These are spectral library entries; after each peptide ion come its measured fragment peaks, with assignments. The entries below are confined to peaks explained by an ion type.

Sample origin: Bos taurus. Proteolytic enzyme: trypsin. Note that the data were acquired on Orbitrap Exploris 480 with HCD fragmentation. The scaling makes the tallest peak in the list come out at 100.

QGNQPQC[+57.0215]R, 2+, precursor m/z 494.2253
112.087 13 immonium R-NH3
168.077 13 b2-H2O
175.119 49 y1
283.103 29 b3-NH3
300.130 19 b3
335.149 12 y2
485.218 40 parent-H2O^2+
560.261 100 y4
802.363 16 y6
859.383 13 y7
Probability: 99%

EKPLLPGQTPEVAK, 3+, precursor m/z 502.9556
129.102 100 y1-H2O
130.086 17 y1-NH3
147.113 29 y1
155.081 19 internal PG
183.149 35 internal PL-CO
201.123 30 y2-NH3
211.144 64 internal PL
218.150 17 y2
227.102 28 internal PE
240.134 35 b2-H2O
258.145 19 b2
272.160 23 y5^2+
283.140 24 internal PGQ
317.218 21 y3
324.228 30 internal PLL
326.171 19 internal PEV
450.272 15 b4-H2O
454.745 15 y9-H2O^2+
455.239 13 y9-NH3^2+
463.750 34 y9^2+
468.281 14 b4
543.313 82 y5
563.355 31 b5-H2O
581.365 23 b5
644.361 35 y6
829.441 42 y8
908.482 17 y9-H2O
926.493 33 y9
Probability: 98%

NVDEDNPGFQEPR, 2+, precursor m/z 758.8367
120.081 4 immonium F
175.119 15 y1
186.124 90 a2
212.103 4 internal NP
214.118 30 b2
245.077 10 internal DE
272.172 43 y2
329.145 9 b3
401.214 9 y3
415.711 9 y7^2+
529.273 12 y4
559.250 5 internal PGFQE
573.215 4 b5
676.342 10 y5
733.363 16 y6
813.386 5 y7-NH3
830.415 100 y7
944.458 33 y8
1059.485 25 y9
1188.530 18 y10
1286.527 5 y11-NH3
1303.555 62 y11
Probability: 99%